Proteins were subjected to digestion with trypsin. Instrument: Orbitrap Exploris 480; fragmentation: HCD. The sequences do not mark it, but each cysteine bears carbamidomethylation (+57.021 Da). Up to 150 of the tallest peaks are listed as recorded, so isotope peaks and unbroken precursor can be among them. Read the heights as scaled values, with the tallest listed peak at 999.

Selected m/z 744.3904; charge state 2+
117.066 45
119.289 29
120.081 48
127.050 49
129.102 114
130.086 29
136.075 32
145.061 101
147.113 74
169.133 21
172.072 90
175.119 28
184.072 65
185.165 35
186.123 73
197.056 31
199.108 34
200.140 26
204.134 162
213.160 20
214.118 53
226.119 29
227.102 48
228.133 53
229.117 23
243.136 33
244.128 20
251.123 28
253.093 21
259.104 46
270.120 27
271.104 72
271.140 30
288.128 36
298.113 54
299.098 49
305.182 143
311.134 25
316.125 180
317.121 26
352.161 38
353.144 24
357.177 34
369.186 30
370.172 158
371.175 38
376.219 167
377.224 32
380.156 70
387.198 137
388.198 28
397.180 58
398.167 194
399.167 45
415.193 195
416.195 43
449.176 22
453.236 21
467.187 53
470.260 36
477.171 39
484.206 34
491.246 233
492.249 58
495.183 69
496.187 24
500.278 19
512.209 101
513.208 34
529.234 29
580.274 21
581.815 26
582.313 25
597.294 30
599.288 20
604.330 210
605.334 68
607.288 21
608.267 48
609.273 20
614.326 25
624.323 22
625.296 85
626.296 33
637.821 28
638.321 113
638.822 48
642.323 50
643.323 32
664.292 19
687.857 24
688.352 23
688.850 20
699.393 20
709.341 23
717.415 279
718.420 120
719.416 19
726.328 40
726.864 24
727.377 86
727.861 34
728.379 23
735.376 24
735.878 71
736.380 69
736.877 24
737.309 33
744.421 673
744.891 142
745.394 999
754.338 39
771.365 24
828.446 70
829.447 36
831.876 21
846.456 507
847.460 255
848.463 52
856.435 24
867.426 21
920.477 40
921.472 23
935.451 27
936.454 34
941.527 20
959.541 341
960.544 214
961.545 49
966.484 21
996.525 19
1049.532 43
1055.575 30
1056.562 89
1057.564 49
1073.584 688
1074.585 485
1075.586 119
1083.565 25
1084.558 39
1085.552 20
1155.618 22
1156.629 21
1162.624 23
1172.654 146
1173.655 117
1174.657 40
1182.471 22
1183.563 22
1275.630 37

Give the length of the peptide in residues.
The peptide has 15 residues.

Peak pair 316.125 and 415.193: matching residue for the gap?
Gap 99.068: valine (V), residue mass 99.068.

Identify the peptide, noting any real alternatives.
GSGNVNLELLDATGK [very strong]

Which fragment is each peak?
ion	m/z
a2	117.066
b2-H2O	127.050
y1-H2O	129.102
y1-NH3	130.086
b2	145.061
y1	147.113
int GN	172.072
b3-H2O	184.072
y2-H2O	186.123
int NL-CO	200.140
y2	204.134
int NV	214.118
int NL	228.133
int LD	229.117
int LE	243.136
int SGN	259.104
int GNV	271.140
a4	288.128
b4-H2O	298.113
b4-NH3	299.098
y3	305.182
b4	316.125
int NLE	357.177
y4	376.219
y4 isotope	377.224
a5	387.198
a5 isotope	388.198
b5-H2O	397.180
b5-NH3	398.167
b5-NH3 isotope	399.167
b5	415.193
b5 isotope	416.195
int NLEL	470.260
y5	491.246
y5 isotope	492.249
b6-NH3	512.209
b6-NH3 isotope	513.208
b6	529.234
y6	604.330
y6 isotope	605.334
a7	614.326
b7-NH3	625.296
b7-NH3 isotope	626.296
b7	642.323
b7 isotope	643.323
y7	717.415
y7 isotope	718.420
prec-H2O++	735.376
prec-NH3++	735.878
prec-NH3++ isotope	736.380
prec-NH3++ 2nd isotope	736.877
b8-NH3	754.338
b8	771.365
y8-H2O	828.446
y8-H2O isotope	829.447
y8	846.456
y8 isotope	847.460
y8 2nd isotope	848.463
b9-NH3	867.426
y9-H2O	941.527
y9	959.541
y9 isotope	960.544
y9 2nd isotope	961.545
y10-H2O	1055.575
y10-NH3	1056.562
y10-NH3 isotope	1057.564
y10	1073.584
y10 isotope	1074.585
y10 2nd isotope	1075.586
y11-NH3	1155.618
y11-NH3 isotope	1156.629
y11	1172.654
y11 isotope	1173.655
y11 2nd isotope	1174.657

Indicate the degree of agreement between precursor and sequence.
The deviation from the calculated m/z of 744.3886 is +2.4 ppm.

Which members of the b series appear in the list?
b2, b4, b5, b6, b7 and b8.

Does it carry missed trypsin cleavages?
It has none.

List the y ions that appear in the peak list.
y1, y2, y3, y4, y5, y6, y7, y8, y9, y10 and y11.